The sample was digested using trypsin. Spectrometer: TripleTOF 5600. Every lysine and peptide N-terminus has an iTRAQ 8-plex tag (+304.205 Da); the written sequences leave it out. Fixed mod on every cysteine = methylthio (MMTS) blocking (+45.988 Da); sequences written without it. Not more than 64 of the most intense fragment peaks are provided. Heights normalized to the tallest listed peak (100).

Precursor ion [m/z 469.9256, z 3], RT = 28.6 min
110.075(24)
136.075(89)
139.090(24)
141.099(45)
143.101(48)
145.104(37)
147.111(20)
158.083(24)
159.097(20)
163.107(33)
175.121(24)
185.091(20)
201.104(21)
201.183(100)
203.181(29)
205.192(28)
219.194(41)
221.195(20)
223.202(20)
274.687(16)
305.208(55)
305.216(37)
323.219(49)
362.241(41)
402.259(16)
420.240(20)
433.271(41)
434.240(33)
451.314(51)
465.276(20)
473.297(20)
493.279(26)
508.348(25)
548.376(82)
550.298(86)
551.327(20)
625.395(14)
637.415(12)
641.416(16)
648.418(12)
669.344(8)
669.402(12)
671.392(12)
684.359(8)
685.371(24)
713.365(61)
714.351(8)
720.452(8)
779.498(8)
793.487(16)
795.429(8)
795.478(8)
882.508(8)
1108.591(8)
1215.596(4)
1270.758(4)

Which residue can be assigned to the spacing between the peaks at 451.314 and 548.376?
It works out to 97.062, which fits proline (P) (residue mass 97.053).

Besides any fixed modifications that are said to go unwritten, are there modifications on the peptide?
Yes, record oxidation on M5.

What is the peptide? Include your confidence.
GMGYM(+15.99)PK
Match confidence: near certain, 98%
Alternatives: -

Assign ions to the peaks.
{"immonium Y": 136.08, "y2++": 274.69, "whole tag": 305.22, "b1": 362.24, "y1": 451.31, "a2": 465.28, "b2": 493.28, "y2": 548.38, "b3": 550.30, "a4": 685.37, "b4": 713.37}

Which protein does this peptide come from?
Coronin-1C (CORO1C, Q9ULV4), residues 316 to 322; number of other genes with the same peptide: 1.

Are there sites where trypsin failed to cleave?
The peptide contains none.

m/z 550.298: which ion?
For m/z 550.298, the assignment is b3: the first 3 residues (GMG), charge 1+.

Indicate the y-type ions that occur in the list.
y1 and y2.